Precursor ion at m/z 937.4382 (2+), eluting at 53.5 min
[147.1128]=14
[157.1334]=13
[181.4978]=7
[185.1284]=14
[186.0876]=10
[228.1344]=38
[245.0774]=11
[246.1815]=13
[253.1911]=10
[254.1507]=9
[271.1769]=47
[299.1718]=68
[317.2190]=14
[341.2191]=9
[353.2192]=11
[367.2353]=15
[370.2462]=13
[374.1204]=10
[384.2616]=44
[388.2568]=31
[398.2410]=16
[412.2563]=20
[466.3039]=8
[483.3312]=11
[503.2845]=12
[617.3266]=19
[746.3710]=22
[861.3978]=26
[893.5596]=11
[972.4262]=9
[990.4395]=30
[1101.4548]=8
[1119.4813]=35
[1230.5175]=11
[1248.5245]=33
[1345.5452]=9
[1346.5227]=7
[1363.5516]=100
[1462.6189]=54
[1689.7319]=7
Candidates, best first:
* LAGGLVDEEEDENDAAVK - 99%
Modified residues: none; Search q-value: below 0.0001; Source protein: SWI2/SNF2-containing protein RAD16 (RAD16, S8GFC4); Organism: Toxoplasma gondii; Measured neutral mass: 1872.862 Da
Labelled peaks: {"147.1128": "y1", "157.1334": "a2", "185.1284": "b2", "186.0876": "int(AGG)", "228.1344": "int(GGL)", "245.0774": "int(DE)", "246.1815": "y2", "271.1769": "a4", "299.1718": "b4", "317.2190": "y3", "370.2462": "y4-H2O", "374.1204": "int(DEE)", "384.2616": "a5", "388.2568": "y4", "412.2563": "b5", "503.2845": "y5", "617.3266": "y6", "746.3710": "y7", "861.3978": "y8", "972.4262": "y9-H2O", "990.4395": "y9", "1119.4813": "y10", "1230.5175": "y11-H2O", "1248.5245": "y11", "1345.5452": "y12-H2O", "1346.5227": "y12-NH3", "1363.5516": "y12", "1462.6189": "y13"}

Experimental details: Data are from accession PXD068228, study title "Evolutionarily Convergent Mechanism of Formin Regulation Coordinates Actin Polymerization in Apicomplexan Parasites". In terms of species, the sample is from Toxoplasma gondii ME49. The sample: strain: ME49; extract: in-gel tryptic digest. Enzyme: trypsin. The mass spectrometer was Orbitrap Eclipse.